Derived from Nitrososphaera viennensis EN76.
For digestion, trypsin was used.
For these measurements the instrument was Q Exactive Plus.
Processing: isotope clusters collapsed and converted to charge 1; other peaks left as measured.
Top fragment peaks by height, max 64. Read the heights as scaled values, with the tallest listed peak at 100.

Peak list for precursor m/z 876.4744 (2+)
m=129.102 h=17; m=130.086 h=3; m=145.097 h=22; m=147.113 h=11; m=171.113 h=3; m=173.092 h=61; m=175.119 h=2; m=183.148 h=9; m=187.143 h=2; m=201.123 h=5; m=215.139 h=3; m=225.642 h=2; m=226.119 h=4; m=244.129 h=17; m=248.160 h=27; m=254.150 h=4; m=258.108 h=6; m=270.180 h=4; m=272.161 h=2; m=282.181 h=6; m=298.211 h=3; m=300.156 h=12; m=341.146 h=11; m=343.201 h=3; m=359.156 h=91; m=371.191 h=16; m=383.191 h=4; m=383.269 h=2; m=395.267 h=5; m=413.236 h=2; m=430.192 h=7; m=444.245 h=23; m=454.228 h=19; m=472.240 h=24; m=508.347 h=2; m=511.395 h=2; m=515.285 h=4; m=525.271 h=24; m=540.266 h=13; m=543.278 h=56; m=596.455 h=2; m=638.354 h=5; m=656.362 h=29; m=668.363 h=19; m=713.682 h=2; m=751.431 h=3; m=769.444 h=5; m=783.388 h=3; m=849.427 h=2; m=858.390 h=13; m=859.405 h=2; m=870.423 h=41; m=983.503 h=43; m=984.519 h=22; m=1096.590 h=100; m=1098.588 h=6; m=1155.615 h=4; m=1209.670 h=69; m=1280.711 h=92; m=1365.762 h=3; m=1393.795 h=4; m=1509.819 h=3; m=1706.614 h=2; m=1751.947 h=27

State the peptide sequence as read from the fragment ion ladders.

The precursor ion (m/z 876.4744, charge 2+) has a neutral mass of 1750.934 Da.

y ions in order from the C-terminus, measured from water plus a proton (19.018):
y1 147.113: +128.095 = K
y2 248.160: +101.047 = T
y4 540.266: +292.106 = maybe E + Y; order not shown
y5 668.363: +128.097 = K
y6 783.388: +115.025 = D
y7 870.423: +87.035 = S
y8 983.503: +113.080 = L/I
y9 1096.590: +113.087 = L/I
y10 1209.670: +113.080 = L/I
y11 1280.711: +71.041 = A
y12 1393.795: +113.084 = L/I
Last y ion to MH+: 358.15 = a gap of unknown composition

The b ladder begins at 1.007 (a proton) and is read from the N-terminus:
b2 173.092: +172.085 = maybe A + T; order not shown
b3 244.129: +71.037 = A
b4 359.156: +115.027 = D
b5 472.240: +113.084 = L/I
b6 543.278: +71.038 = A
b7 656.362: +113.084 = L/I
b8 769.444: +113.082 = L/I

Sequence with mass gaps: [172.085 Da]ADLALLLSDK[292.106 Da]TK. L = Leu or Ile.

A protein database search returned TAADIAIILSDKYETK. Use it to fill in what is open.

172.085 = TA (calculated 172.085)
292.106 = YE (calculated 292.106)
Whole peptide: calculated 1750.935 Da, measured 1750.934.

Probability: 99%
Identified fragments:
m/z 1096.590: y9+
m/z 1280.711: y11+
m/z 359.156: b4+
m/z 1209.670: y10+
m/z 173.092: b2+
m/z 543.278: b6+
m/z 983.503: y8+
m/z 870.423: y7+
m/z 656.362: b7+
m/z 248.160: y2+
m/z 1751.947: prec+
m/z 525.271: b6-H2O+
m/z 472.240: b5+
m/z 444.245: a5+
m/z 145.097: a2+
m/z 454.228: b5-H2O+
m/z 668.363: y5+
m/z 244.129: b3+
m/z 129.102: y1-H2O+
m/z 371.191: int AADI
m/z 540.266: y4+
m/z 300.156: int ADI
m/z 147.113: y1+
m/z 341.146: b4-H2O+
m/z 258.108: int AAD
m/z 201.123: int LS
m/z 769.444: b8+
m/z 638.354: b7-H2O+
m/z 1393.795: y12+
m/z 226.119: b3-H2O+
m/z 515.285: a6+
m/z 783.388: y6+
m/z 298.211: int IAI
m/z 751.431: b8-H2O+
m/z 130.086: y1-NH3+